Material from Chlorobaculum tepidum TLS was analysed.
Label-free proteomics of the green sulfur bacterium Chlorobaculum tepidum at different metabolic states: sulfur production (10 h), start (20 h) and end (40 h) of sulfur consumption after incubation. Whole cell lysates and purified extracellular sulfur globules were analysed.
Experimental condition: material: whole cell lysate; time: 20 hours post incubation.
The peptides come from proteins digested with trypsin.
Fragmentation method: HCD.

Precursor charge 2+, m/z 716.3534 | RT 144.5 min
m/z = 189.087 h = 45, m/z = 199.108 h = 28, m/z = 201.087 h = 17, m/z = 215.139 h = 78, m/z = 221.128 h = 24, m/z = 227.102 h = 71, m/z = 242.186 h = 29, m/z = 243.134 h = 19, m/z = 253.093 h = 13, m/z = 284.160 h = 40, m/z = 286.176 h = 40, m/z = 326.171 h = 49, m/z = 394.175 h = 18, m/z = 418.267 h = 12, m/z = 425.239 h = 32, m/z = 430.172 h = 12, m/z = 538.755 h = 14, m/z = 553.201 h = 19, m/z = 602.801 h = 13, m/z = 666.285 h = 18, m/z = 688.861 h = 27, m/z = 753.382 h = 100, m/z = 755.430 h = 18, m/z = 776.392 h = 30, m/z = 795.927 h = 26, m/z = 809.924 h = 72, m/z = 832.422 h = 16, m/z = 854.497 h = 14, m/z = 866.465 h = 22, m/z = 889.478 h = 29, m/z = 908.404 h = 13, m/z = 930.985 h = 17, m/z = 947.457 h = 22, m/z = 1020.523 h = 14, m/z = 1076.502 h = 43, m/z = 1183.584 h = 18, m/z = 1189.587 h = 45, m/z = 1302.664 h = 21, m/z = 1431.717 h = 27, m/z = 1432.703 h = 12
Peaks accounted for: 221.128 is a2, 394.175 is b3-18, 418.267 is y4, 776.392 is y7, 889.478 is y8, 1020.523 is y9, 1183.584 is y10
Interpretation: FTYMLGWDAVTK - 90%
Modified residues: none; Monoisotopic mass: 1430.6904 Da; Precursor mass error: +1.3 ppm; Share of listed intensity explained: 12%; Cleavages seen: 5 of 11; Protein: magnesium chelatase (CT1955, H2VFJ5); Stretches of unproven order: F1-T2, G6-D8, A9-K12